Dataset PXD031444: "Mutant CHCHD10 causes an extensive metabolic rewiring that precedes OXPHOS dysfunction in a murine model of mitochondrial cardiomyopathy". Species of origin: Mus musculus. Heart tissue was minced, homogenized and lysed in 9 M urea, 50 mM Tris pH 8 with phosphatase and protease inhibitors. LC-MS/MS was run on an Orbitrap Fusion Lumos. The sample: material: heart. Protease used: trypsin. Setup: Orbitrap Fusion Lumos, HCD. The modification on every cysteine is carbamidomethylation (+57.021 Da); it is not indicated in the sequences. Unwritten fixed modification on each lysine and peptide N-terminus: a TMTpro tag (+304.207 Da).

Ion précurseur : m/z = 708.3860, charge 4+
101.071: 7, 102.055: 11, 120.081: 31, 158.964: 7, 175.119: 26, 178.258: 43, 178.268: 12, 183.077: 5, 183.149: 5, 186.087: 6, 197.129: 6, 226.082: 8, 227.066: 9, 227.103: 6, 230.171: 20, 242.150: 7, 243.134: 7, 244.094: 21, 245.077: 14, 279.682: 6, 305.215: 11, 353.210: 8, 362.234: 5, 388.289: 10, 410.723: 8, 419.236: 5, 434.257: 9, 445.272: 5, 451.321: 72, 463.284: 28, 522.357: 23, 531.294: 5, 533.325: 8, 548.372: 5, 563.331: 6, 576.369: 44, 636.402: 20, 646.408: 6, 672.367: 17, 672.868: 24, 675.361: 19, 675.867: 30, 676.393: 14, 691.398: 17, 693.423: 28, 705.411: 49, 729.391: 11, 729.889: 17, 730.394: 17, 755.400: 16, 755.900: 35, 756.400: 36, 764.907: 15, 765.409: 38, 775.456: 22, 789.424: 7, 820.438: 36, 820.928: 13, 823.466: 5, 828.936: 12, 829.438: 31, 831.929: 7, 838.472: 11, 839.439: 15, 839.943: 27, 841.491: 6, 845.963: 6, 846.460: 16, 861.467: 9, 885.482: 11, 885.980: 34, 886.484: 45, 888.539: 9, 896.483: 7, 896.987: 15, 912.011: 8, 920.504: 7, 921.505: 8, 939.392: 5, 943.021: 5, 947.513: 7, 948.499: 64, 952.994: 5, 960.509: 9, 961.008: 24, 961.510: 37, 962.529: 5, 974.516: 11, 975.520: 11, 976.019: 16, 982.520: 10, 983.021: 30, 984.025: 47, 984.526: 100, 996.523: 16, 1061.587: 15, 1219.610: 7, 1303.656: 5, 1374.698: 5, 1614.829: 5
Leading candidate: GTLEDQIIQANPALEAFGNAK, carrying a sodium ion in place of a proton (+21.982 Da) at an undetermined site
Posterior probability: 90%
Measured neutral mass: 2829.515 Da
Labelled peaks:
451.321 y1
522.357 y2
636.402 y3
693.423 y4
672.367 y10++
729.391 y11++
764.907 y12++
828.936 y13++
885.482 y14++
362.234 b1
463.284 b2
576.369 b3
705.411 b4
820.438 b5
948.499 b6
1061.587 b7
676.393 y4-NH3
823.466 y5-NH3
755.900 y12-H2O++
756.400 y12-NH3++
445.272 b2-H2O
548.372 a3
920.504 a6
101.071 immonium Q
102.055 immonium E
120.081 immonium F
305.215 cleaved tag
672.868 y10++ 13C
729.889 y11++ 13C
730.394 y11++ 13C2
921.505 a6 13C